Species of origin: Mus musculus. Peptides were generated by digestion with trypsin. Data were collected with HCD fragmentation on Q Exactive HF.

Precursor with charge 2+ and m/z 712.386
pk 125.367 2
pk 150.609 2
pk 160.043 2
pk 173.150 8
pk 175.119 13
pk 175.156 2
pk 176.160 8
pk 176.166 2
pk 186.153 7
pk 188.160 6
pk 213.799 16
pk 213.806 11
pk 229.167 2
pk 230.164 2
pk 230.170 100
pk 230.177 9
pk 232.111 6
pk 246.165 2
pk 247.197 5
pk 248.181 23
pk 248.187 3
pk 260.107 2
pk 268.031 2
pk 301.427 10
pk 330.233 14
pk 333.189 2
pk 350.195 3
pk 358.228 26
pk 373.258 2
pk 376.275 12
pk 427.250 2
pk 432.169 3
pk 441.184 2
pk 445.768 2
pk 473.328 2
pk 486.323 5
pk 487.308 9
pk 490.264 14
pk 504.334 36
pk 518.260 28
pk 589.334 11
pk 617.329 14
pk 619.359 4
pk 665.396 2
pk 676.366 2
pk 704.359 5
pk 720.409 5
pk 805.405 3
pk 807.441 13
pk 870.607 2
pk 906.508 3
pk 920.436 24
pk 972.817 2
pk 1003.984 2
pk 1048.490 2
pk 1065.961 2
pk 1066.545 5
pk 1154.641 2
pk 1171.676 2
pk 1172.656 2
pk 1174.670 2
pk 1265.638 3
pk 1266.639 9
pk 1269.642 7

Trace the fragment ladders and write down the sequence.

For precursor m/z 712.386 and charge 2+: neutral mass 1422.757 Da.

Here is the y series, read from the C-terminus and starting from water plus a proton (19.018):
y1 376.275: +357.257 = K(+229.16)
y2 504.334: +128.059 = Q
y3 619.359: +115.025 = D
y4 720.409: +101.050 = T
y5 807.441: +87.032 = S
y6 906.508: +99.067 = V
y7 1066.545: +160.037 = C(+57.02)
From the last y ion to the whole peptide (MH+): 357.22 = Q with the terminal +229.16

Stepping through the b ions from the N-terminus, beginning from a proton (1.007):
b1 358.228: +357.221 = Q with the terminal +229.16
b2 518.260: +160.032 = C(+57.02)
b3 617.329: +99.069 = V
b4 704.359: +87.030 = S
b5 805.405: +101.046 = T
b6 920.436: +115.031 = D
b7 1048.490: +128.054 = Q
From the last b ion to the whole peptide (MH+, less water): 357.26 = K(+229.16)

The matched sequence, [+229.1629]-QC[+57.0215]VSTDQK[+229.1629], has a theoretical mass of 1422.754 Da.

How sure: very strong, 99%
Fragment annotation: [(230.170, "intact tag"), (232.111, "C[+57.0215]V-CO internal"), (260.107, "C[+57.0215]V internal"), (330.233, "a1"), (358.228, "b1"), (376.275, "y1"), (432.169, "STDQ internal"), (486.323, "y2-H2O"), (487.308, "y2-NH3"), (490.264, "a2"), (504.334, "y2"), (518.260, "b2"), (589.334, "a3"), (617.329, "b3"), (619.359, "y3"), (676.366, "a4"), (704.359, "b4"), (720.409, "y4"), (805.405, "b5"), (807.441, "y5"), (906.508, "y6"), (920.436, "b6"), (1048.490, "b7"), (1066.545, "y7")]